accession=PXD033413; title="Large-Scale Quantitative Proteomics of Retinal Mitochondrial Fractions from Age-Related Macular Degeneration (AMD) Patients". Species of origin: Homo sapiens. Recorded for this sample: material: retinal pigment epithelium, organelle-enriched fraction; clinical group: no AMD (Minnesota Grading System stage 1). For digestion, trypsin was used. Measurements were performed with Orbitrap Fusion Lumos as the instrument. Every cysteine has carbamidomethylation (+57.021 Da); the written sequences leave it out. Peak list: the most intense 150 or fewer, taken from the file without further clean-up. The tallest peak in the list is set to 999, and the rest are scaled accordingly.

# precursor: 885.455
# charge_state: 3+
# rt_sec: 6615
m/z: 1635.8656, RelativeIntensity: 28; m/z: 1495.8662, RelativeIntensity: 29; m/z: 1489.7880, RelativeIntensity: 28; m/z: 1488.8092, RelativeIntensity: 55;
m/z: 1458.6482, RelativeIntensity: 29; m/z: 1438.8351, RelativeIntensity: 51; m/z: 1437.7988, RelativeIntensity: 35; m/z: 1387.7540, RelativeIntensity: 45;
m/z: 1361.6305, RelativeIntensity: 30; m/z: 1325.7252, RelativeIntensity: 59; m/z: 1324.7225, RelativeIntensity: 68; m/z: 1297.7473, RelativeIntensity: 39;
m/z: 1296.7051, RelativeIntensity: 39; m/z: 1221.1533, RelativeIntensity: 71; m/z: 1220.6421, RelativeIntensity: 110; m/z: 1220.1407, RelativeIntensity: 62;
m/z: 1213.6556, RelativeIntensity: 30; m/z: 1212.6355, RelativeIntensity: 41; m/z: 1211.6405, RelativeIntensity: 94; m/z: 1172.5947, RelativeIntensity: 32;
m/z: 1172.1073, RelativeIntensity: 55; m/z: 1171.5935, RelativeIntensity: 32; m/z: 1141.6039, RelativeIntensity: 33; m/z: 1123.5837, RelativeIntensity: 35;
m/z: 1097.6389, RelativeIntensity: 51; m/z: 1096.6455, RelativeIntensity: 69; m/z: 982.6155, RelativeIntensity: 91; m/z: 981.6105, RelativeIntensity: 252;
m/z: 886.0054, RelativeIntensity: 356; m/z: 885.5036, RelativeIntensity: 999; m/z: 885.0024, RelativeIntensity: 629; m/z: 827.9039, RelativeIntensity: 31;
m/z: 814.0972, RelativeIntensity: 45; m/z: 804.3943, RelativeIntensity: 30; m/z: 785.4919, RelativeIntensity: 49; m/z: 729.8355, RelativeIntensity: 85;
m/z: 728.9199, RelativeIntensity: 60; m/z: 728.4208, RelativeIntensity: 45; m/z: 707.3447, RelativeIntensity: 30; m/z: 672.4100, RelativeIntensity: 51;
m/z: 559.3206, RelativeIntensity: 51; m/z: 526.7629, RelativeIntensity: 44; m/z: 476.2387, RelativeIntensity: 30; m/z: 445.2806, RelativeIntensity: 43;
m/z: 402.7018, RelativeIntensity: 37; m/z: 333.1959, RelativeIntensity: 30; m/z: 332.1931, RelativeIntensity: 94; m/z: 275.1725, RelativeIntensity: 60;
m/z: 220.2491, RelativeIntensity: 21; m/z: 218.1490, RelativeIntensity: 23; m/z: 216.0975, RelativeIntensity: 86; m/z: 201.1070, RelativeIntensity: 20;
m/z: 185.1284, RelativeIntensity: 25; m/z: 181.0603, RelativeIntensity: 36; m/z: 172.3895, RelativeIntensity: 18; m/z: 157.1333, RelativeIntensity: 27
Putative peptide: SQPPGISSQHFTYQDPVLLSLSPR (0.90)
Explained intensity: 25%
Cleavages seen: 10 of 23
Organism: Homo sapiens
Ions assigned:
y5: 559.3206
y6: 672.4100
y7: 785.4919
y9: 981.6105
y10: 1096.6455
y12: 1387.7540
y13: 1488.8092
y14: 1635.8656
y21++: 1171.5935
y22++: 1220.1407
b2: 216.0975
y22-NH3++: 1211.6405
y9 isotope: 982.6155
y22++ isotope: 1220.6421
y22++ 2nd isotope: 1221.1533
Further peaks fit a co-eluting peptide: ALESPERPFLAILGGAK, charge 2, m/z 885.00; its peaks: b2 185.1284, y2 218.1490, y3 275.1725, y4 332.1931, y5 445.2806, b12 1324.7225